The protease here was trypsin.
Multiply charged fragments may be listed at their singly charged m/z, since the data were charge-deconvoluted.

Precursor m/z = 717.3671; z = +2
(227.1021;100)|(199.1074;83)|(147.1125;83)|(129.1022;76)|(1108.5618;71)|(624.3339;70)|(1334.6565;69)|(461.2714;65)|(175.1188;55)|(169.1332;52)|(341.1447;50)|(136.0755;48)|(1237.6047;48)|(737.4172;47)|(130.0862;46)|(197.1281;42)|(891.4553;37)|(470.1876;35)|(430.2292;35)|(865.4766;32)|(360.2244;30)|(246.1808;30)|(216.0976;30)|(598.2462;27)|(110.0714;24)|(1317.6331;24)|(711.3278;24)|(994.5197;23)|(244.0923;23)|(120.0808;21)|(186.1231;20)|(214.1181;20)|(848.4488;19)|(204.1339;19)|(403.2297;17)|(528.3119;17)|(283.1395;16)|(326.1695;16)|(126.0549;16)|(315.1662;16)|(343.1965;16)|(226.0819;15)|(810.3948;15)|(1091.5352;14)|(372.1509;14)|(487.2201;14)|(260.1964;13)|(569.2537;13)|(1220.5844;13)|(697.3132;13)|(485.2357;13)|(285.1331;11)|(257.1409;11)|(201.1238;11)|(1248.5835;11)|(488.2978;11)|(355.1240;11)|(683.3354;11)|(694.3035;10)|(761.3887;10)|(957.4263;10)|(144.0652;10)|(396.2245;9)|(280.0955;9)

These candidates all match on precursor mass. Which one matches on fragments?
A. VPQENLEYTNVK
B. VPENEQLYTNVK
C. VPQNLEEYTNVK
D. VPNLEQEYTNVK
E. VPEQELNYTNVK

Answer B: VPENEQLYTNVK. Matches (b and y ions) = 9 for A, 16 for B, 9 for C, 9 for D and 11 for E.

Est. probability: 99%
What each peak is:
129.1022 → y(1)-H2O
130.0862 → y(1)-NH3
136.0755 → imm(Y)
147.1125 → y(1)
169.1332 → a(2)
186.1231 → internal NV-CO
197.1281 → b(2)
199.1074 → internal PE-CO
214.1181 → internal NV
216.0976 → internal TN
226.0819 → internal EN-H2O
227.1021 → internal PE
244.0923 → internal EN
246.1808 → y(2)
315.1662 → internal TNV
326.1695 → b(3)
341.1447 → internal PEN
343.1965 → y(3)-NH3
360.2244 → y(3)
372.1509 → internal NEQ
461.2714 → y(4)
470.1876 → internal PENE
485.2357 → internal NEQL
569.2537 → b(5)
598.2462 → internal PENEQ
624.3339 → y(5)
697.3132 → b(6)
711.3278 → internal PENEQL
737.4172 → y(6)
810.3948 → b(7)
848.4488 → y(7)-NH3
865.4766 → y(7)
994.5197 → y(8)
1091.5352 → y(9)-NH3
1108.5618 → y(9)
1220.5844 → y(10)-NH3
1237.6047 → y(10)
1317.6331 → y(11)-NH3
1334.6565 → y(11)